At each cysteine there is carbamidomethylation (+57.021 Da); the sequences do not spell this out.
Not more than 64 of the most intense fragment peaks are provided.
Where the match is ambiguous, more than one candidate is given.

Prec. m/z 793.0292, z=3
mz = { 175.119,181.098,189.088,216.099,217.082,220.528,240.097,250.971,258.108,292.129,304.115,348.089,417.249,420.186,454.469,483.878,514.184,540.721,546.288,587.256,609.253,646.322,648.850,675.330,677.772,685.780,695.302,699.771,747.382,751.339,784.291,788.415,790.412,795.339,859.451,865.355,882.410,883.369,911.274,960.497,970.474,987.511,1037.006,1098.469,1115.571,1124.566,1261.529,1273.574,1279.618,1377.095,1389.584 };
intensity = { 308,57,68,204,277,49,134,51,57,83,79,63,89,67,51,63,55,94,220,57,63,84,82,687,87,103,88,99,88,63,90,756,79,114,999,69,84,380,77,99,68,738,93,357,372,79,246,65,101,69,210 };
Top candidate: SESPDHMVSQYQQALEEIER picked at isotope +1 (0.90)
Modifications: none
Monoisotopic mass: 2375.0700 Da
Intensity explained: 76%
Bond coverage: 13 of 19
Organism: Homo sapiens
Labelled peaks: 859.451 y7; 788.415 y6; 987.511 y8; 675.330 y5; 883.369 b8; 1115.571 y9; 1098.469 b10; 175.119 y1; 217.082 b2; 1261.529 b11; 546.288 y4; 1389.584 b12; 216.099 int(SQ); 540.721 b10-H2O(2+); 1037.006 y17(2+); 784.291 b7; 417.249 y3; 695.302 b12(2+); 292.129 int(QY); 304.115 b3; 865.355 b8-H2O; 189.088 a2; 970.474 y8-NH3; 420.186 int(QYQ)

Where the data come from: The sample originates from Homo sapiens. Experimental condition: strain: U2OS; treatment: hydroxyurea; time: 2 h; extract: His10-SUMO-2 conjugate purification (denaturing). Protease: trypsin. Precursors were fragmented using HCD.